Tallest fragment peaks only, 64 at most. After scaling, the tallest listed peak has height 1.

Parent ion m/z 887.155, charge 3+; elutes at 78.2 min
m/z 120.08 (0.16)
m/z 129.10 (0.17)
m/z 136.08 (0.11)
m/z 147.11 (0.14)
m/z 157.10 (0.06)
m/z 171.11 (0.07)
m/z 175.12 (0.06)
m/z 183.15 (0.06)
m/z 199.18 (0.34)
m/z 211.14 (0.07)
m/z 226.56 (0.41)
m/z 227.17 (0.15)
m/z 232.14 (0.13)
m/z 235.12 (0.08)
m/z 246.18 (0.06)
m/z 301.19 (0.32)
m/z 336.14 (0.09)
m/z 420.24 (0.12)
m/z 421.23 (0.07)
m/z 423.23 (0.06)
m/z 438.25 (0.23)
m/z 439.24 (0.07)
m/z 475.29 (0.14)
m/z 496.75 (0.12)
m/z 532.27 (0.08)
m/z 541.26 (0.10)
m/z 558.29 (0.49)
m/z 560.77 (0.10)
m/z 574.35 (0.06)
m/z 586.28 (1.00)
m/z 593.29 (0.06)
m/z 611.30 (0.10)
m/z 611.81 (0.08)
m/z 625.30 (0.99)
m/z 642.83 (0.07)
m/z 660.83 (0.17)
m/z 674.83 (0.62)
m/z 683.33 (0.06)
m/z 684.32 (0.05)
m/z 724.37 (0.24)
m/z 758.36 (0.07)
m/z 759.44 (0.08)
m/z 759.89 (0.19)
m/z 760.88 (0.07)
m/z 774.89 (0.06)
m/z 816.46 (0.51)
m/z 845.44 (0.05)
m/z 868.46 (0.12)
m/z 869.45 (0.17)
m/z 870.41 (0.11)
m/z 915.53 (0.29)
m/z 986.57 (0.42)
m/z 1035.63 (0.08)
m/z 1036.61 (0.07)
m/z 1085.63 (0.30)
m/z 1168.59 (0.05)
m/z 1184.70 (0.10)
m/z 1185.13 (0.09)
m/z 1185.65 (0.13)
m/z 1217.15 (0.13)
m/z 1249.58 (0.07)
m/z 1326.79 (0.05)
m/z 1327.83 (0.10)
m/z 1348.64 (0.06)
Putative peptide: IIPPLITGHEM[Oxidation]AGEVVAVGNAVTQVK, 90%
PTMs: oxidation on M11 | Chemical formula: C118H199N31O36S | Monoisotopic mass: 2658.4415 Da | Explained intensity: 26% | Cleavages seen: 11 of 25 | From protein: Theronine dehydrogenase-like Zn-dependent dehydrogenase (Ferpe_1637, H9UDV2) | Protein positions: 67-92 | Species: Fervidobacterium pennivorans | Measured neutral mass: 2658.443 Da | Order taken from the database: P3-E14, N20-A21, T23-Q24
Marked peaks:
m/z 120.08 (0.16) <?>
m/z 129.10 (0.17) <y1-H2O>
m/z 136.08 (0.11) <?>
m/z 147.11 (0.14) <y1>
m/z 157.10 (0.06) <?>
m/z 171.11 (0.07) <?>
m/z 175.12 (0.06) <?>
m/z 183.15 (0.06) <?>
m/z 199.18 (0.34) <a2>
m/z 211.14 (0.07) <?>
m/z 226.56 (0.41) <?>
m/z 227.17 (0.15) <b2>
m/z 232.14 (0.13) <?>
m/z 235.12 (0.08) <?>
m/z 246.18 (0.06) <y2>
m/z 301.19 (0.32) <?>
m/z 336.14 (0.09) <?>
m/z 420.24 (0.12) <?>
m/z 421.23 (0.07) <?>
m/z 423.23 (0.06) <?>
m/z 438.25 (0.23) <?>
m/z 439.24 (0.07) <?>
m/z 475.29 (0.14) <y4>
m/z 496.75 (0.12) <?>
m/z 532.27 (0.08) <?>
m/z 541.26 (0.10) <?>
m/z 558.29 (0.49) <?>
m/z 560.77 (0.10) <?>
m/z 574.35 (0.06) <y5>
m/z 586.28 (1.00) <?>
m/z 593.29 (0.06) <?>
m/z 611.30 (0.10) <?>
m/z 611.81 (0.08) <?>
m/z 625.30 (0.99) <?>
m/z 642.83 (0.07) <?>
m/z 660.83 (0.17) <?>
m/z 674.83 (0.62) <?>
m/z 683.33 (0.06) <?>
m/z 684.32 (0.05) <?>
m/z 724.37 (0.24) <?>
m/z 758.36 (0.07) <?>
m/z 759.44 (0.08) <y7>
m/z 759.89 (0.19) <?>
m/z 760.88 (0.07) <?>
m/z 774.89 (0.06) <?>
m/z 816.46 (0.51) <y8>
m/z 845.44 (0.05) <?>
m/z 868.46 (0.12) <?>
m/z 869.45 (0.17) <?>
m/z 870.41 (0.11) <?>
m/z 915.53 (0.29) <y9>
m/z 986.57 (0.42) <y10>
m/z 1035.63 (0.08) <?>
m/z 1036.61 (0.07) <?>
m/z 1085.63 (0.30) <y11>
m/z 1168.59 (0.05) <?>
m/z 1184.70 (0.10) <y12>
m/z 1185.13 (0.09) <?>
m/z 1185.65 (0.13) <?>
m/z 1217.15 (0.13) <y24 2+>
m/z 1249.58 (0.07) <?>
m/z 1326.79 (0.05) <?>
m/z 1327.83 (0.10) <?>
m/z 1348.64 (0.06) <?>

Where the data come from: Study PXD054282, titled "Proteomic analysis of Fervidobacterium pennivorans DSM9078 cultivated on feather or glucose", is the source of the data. The analysed material came from Fervidobacterium pennivorans DSM 9078. The sample: strain: DSM 9078; genome: CP003260. Proteolysis was carried out with trypsin. The instrument was Orbitrap Exploris 480.